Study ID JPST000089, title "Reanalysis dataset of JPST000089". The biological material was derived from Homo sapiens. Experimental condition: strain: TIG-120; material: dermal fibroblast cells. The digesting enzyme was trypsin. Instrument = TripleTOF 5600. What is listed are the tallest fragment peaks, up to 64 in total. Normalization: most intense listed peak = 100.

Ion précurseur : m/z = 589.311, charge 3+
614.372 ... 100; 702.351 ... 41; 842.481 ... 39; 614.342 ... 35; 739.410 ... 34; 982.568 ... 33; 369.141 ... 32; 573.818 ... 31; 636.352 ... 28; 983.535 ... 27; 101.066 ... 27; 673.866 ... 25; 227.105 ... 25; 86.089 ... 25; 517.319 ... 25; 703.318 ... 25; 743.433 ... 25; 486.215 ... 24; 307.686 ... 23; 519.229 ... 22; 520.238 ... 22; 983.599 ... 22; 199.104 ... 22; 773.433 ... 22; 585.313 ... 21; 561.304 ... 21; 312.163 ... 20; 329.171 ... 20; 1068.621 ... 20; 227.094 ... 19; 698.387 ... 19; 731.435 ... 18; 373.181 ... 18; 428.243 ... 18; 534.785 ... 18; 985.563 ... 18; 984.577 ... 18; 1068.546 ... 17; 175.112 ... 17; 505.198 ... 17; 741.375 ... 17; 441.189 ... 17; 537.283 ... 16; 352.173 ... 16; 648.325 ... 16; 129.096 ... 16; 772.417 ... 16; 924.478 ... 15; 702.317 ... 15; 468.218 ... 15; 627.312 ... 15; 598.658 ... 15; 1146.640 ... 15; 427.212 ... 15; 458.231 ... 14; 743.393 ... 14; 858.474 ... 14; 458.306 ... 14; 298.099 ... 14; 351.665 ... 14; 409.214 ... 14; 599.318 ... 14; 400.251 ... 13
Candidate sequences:
* EGEAVVLPEVEPGLTAR, 0.90
Modifications: none | Calculated mass: 1764.9258 Da | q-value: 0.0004 | Species: Homo sapiens | Precursor neutral mass: 1764.911 Da | Order taken from the database: E1-V5, V6-L7, P8-E9, G13-R17
Fragment assignments: b3-H2O+ = 298.10 | y6++ = 307.69 | b4-H2O+ = 369.14 | a5+ = 458.23 | b5-H2O+ = 468.22 | b5+ = 486.22 | y5+ = 517.32 | y10++ = 534.79 | y6+ = 614.37 | b7+ = 698.39 | y7+ = 743.39 | y8+ = 842.48 | b9+ = 924.48